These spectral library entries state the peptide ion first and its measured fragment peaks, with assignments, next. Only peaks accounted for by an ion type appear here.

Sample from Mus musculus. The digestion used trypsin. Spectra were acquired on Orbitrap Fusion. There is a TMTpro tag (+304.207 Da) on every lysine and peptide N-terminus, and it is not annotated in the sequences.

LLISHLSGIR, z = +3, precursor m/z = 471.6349
110.072 100 imm. H
175.119 32 y1
197.104 9 int. SH-CO
201.124 9 int. IS
223.156 14 int. HL-CO
225.099 25 int. SH
251.151 10 int. HL
345.225 14 y3
390.305 21 a1
418.300 99 b1
432.258 36 y4
528.317 14 y5-NH3
531.384 91 b2
545.343 61 y5
616.477 12 a3
644.468 23 b3
682.401 17 y6
713.493 27 b4-H2O
731.502 26 b4
769.435 47 y7
882.515 17 y8
Conf.: 0.99